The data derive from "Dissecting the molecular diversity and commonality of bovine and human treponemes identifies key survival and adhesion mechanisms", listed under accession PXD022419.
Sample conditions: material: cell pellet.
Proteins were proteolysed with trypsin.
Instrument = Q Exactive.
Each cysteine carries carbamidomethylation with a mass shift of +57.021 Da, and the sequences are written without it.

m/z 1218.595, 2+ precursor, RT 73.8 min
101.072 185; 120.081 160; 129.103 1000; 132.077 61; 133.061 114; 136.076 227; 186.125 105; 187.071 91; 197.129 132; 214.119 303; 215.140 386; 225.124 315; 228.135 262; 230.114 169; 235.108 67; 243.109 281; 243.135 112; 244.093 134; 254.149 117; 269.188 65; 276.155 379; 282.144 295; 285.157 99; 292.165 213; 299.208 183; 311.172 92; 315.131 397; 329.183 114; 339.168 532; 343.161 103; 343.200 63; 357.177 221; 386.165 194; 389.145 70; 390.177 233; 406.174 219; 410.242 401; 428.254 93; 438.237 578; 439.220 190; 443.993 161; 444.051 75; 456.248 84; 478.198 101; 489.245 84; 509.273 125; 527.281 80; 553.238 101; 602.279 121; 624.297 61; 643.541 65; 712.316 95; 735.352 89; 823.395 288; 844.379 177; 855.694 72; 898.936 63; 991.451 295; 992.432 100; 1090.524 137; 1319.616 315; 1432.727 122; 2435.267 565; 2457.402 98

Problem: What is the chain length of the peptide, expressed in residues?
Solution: 21 residues.

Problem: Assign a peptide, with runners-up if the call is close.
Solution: ELGGVADQAYITQVFNQYYKE
Confidence: 99%

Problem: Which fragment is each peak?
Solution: immonium Q at 101.072 | immonium F at 120.081 | immonium Y at 136.076 | int(AD) at 187.071 | int(GGV) at 214.119 | a2 at 215.140 | b2-H2O at 225.124 | int(QV) at 228.135 | int(TQ) at 230.114 | int(AY) at 235.108 | int(NQ) at 243.109 | b2 at 243.135 | int(DQ) at 244.093 | y2 at 276.155 | b3-H2O at 282.144 | int(GGVA) at 285.157 | int(YK) at 292.165 | int(ADQ) at 315.131 | a4 at 329.183 | b4-H2O at 339.168 | int(GVAD) at 343.161 | int(ITQ) at 343.200 | b4 at 357.177 | int(ADQA) at 386.165 | int(FNQ) at 390.177 | int(NQY) at 406.174 | a5 at 428.254 | b5-H2O at 438.237 | y3 at 439.220 | b5 at 456.248 | int(QVFN) at 489.245 | b6-H2O at 509.273 | b6 at 527.281 | int(FNQY) at 553.238 | y4 at 602.279 | b7-H2O at 624.297 | y5-H2O at 712.316 | b9-H2O at 823.395 | y6 at 844.379 | y7 at 991.451 | y8 at 1090.524 | y10 at 1319.616 | y11 at 1432.727